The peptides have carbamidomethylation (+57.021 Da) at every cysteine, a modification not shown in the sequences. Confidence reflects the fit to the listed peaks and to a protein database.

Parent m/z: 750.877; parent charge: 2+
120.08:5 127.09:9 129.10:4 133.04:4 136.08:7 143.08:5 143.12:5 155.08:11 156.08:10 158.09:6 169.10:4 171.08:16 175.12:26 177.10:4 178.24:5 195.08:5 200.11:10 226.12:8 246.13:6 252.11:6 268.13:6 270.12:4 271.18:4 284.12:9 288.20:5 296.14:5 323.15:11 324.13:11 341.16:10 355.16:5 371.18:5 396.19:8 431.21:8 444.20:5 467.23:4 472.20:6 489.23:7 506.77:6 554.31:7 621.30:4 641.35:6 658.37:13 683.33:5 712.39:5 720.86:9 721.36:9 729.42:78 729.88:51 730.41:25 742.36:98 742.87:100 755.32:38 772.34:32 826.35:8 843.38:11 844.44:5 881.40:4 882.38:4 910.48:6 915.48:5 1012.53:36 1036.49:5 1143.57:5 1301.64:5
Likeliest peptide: (carb)-RSAMPADAPLCLR [90%]
Modified residues: carbamylation on the N-terminus
Molecular formula: C61H105N21O19S2
Intensity explained: 58%
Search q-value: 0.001
Source protein: Fibromodulin (FMOD, Q06828)
Protein's organism: Homo sapiens
Fragment assignments: y1 = 175.12 | y2 = 288.20 | y5 = 658.37 | y7 = 844.44 | y8 = 915.48 | y9 = 1012.53 | y9^2 = 506.77 | y10 = 1143.57 | y12 = 1301.64 | b1 = 200.11 | b4 = 489.23 | b7 = 772.34 | b8 = 843.38 | y1-17 = 158.09 | y2-17 = 271.18 | y3-17 = 431.21 | y5-17 = 641.35 | y6-17 = 712.39 | b2-17 = 270.12 | b3-17 = 341.16 | b4-17 = 472.20 | b7-17 = 755.32 | b8-17 = 826.35 | b10-17 = 1036.49 | p-17^2 = 742.36 | int PA = 169.10 | int PAD = 284.12 | int PADA = 355.16 | int PLC = 371.18 | imm(C(cam)) = 133.04 | p-17^2 iso1 = 742.87

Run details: The specimen is from Homo sapiens. Sample conditions: material: annulus fibrosus; clinical group: adolescent idiopathic scoliosis (young, non-degenerated); treatment: ex vivo explant culture with heavy arginine and lysine in hypoxia (1% oxygen); time: 7 days; medium: arginine- and lysine-free alpha-MEM with 10% dialysed FBS, Arg6 and Lys4. The digesting enzyme was trypsin. Instrument: Orbitrap Fusion Lumos (fragmentation by HCD).